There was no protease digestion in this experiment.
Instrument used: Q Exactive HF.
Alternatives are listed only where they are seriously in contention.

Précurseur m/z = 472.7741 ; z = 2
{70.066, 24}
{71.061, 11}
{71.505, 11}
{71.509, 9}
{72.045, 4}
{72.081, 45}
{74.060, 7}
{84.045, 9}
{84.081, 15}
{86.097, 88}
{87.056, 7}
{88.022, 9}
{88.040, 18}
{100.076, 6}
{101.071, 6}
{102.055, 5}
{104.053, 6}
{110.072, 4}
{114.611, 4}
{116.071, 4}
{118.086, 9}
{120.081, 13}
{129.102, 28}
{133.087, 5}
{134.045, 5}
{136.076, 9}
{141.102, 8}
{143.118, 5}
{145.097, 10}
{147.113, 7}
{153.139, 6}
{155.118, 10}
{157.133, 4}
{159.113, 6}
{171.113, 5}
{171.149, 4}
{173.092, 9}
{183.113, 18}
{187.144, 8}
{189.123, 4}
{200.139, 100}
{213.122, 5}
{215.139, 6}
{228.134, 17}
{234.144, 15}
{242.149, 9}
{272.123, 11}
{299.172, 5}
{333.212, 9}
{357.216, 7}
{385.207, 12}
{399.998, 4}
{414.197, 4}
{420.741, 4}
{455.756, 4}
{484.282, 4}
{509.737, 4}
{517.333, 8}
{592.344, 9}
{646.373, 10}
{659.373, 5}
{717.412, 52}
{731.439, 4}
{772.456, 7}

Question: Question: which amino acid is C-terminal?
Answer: Lysine (K).

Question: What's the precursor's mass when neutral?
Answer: The neutral mass is 943.534 Da, from (m/z − 1.00728) × 2.

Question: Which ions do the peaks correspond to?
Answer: 147.113 is y1, 234.144 is y2, 333.212 is y3, 517.333 is y5, 646.373 is y6, 717.412 is y7, 228.134 is b2, 299.172 is b3, 129.102 is y1-18, 215.139 is y4-17^2+, 87.056 is a1, 200.139 is a2, 272.123 is internal AEA, 385.207 is internal IAEA, 72.081 is Imm-V, 84.045 is Imm-E-18, 84.081 is Imm-K-17, 86.097 is Imm-L/I, 102.055 is Imm-E

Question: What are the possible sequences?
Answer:
  NIAEALVSK (99%)

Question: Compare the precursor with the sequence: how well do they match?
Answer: We calculate m/z 472.7742, so the error is -0.2 ppm.

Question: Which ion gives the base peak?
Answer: It is a2 at m/z 200.139: the first 2 residues (NI), charge 1+, minus CO.

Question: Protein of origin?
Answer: Staphylococcal nuclease domain-containing protein 1 (SND1, Q7KZF4), residues 449 to 457.

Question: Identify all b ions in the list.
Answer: b2 and b3.